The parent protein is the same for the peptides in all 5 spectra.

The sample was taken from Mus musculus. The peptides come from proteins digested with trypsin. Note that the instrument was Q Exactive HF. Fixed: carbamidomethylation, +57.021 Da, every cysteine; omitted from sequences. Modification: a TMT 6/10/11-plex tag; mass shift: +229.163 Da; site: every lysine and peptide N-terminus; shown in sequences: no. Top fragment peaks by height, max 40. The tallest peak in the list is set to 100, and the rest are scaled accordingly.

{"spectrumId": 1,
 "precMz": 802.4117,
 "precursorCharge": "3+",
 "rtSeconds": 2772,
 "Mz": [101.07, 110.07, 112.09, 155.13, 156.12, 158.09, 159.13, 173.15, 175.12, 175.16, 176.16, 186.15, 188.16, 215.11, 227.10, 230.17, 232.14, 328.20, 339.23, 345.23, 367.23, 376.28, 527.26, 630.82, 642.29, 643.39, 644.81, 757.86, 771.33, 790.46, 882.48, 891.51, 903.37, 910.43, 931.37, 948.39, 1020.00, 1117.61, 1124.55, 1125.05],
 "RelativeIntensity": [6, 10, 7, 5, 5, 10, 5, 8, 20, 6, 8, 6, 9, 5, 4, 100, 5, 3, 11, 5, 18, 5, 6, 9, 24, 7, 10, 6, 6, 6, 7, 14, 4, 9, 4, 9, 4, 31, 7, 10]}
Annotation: immonium Q (101.07), immonium H (110.07), immonium R-NH3 (112.09), y(1)-NH3+ (158.09), y(1)+ (175.12), y(2)-NH3+ (215.11), int(PE) (227.10), tag ion (230.17), y(2)+ (232.14), y(3)-NH3+ (328.20), a(1)+ (339.23), y(3)+ (345.23), b(1)+ (367.23), b(2)+ (527.26), b(3)+ (642.29), y(6)+ (643.39), b(6)++ (644.81), b(8)++ (757.86), b(4)+ (771.33), y(7)+ (790.46), y(13)++ (882.48), y(8)+ (891.51), a(5)+ (903.37), b(11)++ (910.43), b(5)+ (931.37), y(15)++ (1020.00), y(10)+ (1117.61)
Candidates, best first:
1. HCDECKPETFGLQLGR - almost certain, 99%

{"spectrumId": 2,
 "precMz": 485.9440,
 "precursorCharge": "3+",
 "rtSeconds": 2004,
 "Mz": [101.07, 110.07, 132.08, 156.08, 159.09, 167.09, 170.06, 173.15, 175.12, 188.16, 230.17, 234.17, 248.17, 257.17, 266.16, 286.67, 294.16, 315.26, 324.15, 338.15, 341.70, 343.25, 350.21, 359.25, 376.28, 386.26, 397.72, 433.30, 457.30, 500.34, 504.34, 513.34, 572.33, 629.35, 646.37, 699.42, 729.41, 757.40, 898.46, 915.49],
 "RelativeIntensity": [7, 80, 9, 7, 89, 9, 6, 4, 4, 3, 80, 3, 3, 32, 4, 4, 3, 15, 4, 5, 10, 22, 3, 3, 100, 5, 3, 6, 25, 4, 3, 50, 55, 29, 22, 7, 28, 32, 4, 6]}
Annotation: immonium Q (101.07), immonium H (110.07), immonium W (159.09), tag ion (230.17), y(2)++ (257.17), a(1)+ (315.26), int(WH) (324.15), y(3)-NH3++ (341.70), b(1)+ (343.25), y(3)++ (350.21), y(1)-NH3+ (359.25), y(1)+ (376.28), b(2)+ (457.30), y(2)+ (513.34), b(3)+ (572.33), b(4)+ (629.35), y(3)+ (699.42), a(5)+ (729.41), b(5)+ (757.40)
Candidates, best first:
1. INDGQWHK - almost certain, 99%

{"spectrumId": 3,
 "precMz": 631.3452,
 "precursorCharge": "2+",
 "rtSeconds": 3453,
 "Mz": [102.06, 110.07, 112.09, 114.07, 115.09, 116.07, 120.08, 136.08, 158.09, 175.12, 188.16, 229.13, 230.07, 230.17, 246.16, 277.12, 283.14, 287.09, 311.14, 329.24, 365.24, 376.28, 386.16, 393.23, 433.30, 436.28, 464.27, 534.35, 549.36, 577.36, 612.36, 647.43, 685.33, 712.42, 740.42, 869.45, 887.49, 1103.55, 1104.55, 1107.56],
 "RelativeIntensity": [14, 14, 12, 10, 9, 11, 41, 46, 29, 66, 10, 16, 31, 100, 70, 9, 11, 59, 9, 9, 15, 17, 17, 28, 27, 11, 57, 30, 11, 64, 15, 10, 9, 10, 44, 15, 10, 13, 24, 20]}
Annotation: immonium E (102.06), immonium R-NH3 (112.09), immonium F (120.08), immonium Y (136.08), y(1)-NH3+ (158.09), y(1)+ (175.12), y(2)-NH3+ (229.13), tag ion (230.17), y(2)+ (246.16), int(FE) (277.12), int(YF-CO) (283.14), int(YF) (311.14), a(1)+ (365.24), b(1)+ (393.23), a(2)+ (436.28), b(2)+ (464.27), a(3)+ (549.36), b(3)+ (577.36), y(5)+ (685.33), a(4)+ (712.42), b(4)+ (740.42), y(7)+ (869.45), b(5)+ (887.49)
Candidates, best first:
1. YAIYFEAR - almost certain, 99%

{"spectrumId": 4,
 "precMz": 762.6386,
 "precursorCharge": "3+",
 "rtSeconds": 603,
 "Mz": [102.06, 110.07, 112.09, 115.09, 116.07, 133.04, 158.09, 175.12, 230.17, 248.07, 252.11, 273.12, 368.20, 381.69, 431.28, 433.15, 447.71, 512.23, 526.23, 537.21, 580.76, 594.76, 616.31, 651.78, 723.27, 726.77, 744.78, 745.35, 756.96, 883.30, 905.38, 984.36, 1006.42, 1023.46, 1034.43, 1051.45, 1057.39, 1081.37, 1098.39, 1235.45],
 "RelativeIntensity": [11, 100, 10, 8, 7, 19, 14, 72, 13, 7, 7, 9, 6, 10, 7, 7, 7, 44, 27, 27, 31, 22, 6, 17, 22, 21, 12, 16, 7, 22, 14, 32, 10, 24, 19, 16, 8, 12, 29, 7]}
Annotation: immonium E (102.06), immonium H (110.07), immonium R-NH3 (112.09), immonium C(cam) (133.04), y(1)-NH3+ (158.09), y(1)+ (175.12), tag ion (230.17), int(SC) (248.07), int(HN) (252.11), y(2)-NH3+ (273.12), b(4)++ (381.69), y(3)-NH3+ (433.15), b(6)++ (526.23), y(4)+ (537.21), b(7)++ (594.76), b(3)-NH3+ (616.31), b(8)++ (651.78), y(6)+ (723.27), b(4)-NH3+ (745.35), precursor-NH3+++ (756.96), y(7)+ (883.30), b(5)-NH3+ (905.38), y(8)+ (984.36), a(6)+ (1023.46), b(6)-NH3+ (1034.43), b(6)+ (1051.45), y(9)-NH3+ (1081.37), y(9)+ (1098.39), y(10)+ (1235.45)
Candidates, best first:
1. SRCECEHNTCGESCDR - almost certain, 99%

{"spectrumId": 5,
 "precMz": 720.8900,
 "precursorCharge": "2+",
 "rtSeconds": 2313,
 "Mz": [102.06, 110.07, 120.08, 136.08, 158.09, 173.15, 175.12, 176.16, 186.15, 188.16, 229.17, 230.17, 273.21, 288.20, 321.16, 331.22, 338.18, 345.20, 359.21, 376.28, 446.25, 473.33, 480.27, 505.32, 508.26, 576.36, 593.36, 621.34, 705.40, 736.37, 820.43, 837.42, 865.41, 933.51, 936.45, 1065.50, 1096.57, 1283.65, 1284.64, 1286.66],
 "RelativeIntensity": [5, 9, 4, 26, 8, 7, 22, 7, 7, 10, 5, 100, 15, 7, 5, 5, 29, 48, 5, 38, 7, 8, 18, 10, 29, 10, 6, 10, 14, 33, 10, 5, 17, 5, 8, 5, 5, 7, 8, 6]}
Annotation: immonium E (102.06), immonium Y (136.08), tag ion (230.17), b(1)+ (345.20), y(1)+ (376.28), a(2)+ (480.27), y(2)+ (505.32), b(2)+ (508.26), y(3)+ (576.36), a(3)+ (593.36), b(3)+ (621.34), y(4)+ (705.40), b(4)+ (736.37), y(5)+ (820.43), a(5)+ (837.42), b(5)+ (865.41), y(6)+ (933.51), b(6)+ (936.45), b(7)+ (1065.50), y(7)+ (1096.57)
Candidates, best first:
1. DYIDEAEK - almost certain, 99%

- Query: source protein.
  Laminin subunit alpha-2 (Lama2, Q60675).